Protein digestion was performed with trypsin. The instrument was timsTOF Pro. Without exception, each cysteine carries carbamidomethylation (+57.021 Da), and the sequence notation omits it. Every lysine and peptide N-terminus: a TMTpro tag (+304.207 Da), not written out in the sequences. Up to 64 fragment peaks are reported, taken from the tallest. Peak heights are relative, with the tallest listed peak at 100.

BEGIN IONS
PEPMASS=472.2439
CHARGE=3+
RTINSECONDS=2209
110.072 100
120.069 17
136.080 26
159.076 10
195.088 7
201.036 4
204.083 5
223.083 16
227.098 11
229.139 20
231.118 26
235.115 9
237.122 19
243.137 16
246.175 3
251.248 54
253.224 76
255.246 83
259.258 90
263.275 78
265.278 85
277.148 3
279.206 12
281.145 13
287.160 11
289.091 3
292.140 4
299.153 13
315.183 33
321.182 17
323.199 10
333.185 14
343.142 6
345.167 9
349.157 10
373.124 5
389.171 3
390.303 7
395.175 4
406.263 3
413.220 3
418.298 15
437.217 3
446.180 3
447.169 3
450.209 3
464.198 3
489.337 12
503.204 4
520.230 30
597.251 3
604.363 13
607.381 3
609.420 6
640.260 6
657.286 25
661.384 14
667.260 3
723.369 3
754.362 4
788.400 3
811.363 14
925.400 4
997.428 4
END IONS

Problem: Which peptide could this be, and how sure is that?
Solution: LADGPHGCAGR
Estimated confidence: firm
Alternative assignments: none

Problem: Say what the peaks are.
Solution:
- y5, 520.230
- y6, 657.286
- y8, 811.363
- y10, 997.428
- b1, 418.298
- b2, 489.337
- b3, 604.363
- b4, 661.384
- y4-17, 446.180
- y5-17, 503.204
- y6-17, 640.260
- a1, 390.303
- int(GPH), 292.140
- imm. H, 110.072

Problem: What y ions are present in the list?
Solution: y5, y6, y8 and y10.

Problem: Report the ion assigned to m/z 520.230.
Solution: m/z 520.230, ion y5, the last 5 residues (GCAGR), charge 1+.

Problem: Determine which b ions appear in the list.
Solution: b1, b2, b3 and b4.